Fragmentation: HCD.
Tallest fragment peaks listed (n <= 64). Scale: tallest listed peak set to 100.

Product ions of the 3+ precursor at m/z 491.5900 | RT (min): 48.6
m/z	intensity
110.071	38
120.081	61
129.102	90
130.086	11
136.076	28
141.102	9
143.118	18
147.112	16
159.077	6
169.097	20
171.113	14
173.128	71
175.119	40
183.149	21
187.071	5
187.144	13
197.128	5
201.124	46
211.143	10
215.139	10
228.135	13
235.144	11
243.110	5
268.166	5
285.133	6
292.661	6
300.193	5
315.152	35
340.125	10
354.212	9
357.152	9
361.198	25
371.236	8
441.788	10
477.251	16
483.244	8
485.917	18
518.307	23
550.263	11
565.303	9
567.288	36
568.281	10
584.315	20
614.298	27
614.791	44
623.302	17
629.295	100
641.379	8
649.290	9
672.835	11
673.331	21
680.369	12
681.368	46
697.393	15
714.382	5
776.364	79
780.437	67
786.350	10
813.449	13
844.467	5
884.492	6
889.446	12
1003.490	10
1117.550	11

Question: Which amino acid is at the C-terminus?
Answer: Arginine, i.e. R.

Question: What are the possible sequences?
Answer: KVQNNIFHMWR
Match confidence: 99%

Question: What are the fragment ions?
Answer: 175.119 y1, 361.198 y2, 629.295 y4, 315.152 y4 2+, 776.364 y5, 889.446 y6, 1003.490 y7, 623.302 y9 2+, 672.835 y10 2+, 584.315 b5, 292.661 b5 2+, 697.393 b6, 844.467 b7, 614.791 y9-NH3 2+, 211.143 b2-NH3, 567.288 b5-NH3, 680.369 b6-NH3, 485.917 precursor-NH3 3+, 228.135 internal VQ, 243.110 internal QN, 285.133 internal FH, 357.152 internal QNN, 110.071 H immonium, 120.081 F immonium

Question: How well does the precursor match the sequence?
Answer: The theoretical m/z is 491.5908, which gives an error of -1.7 ppm.

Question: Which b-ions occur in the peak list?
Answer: b5, b6 and b7.

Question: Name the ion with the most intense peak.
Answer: At m/z 629.295: y4, corresponding to the last 4 residues (HMWR), charge 1+.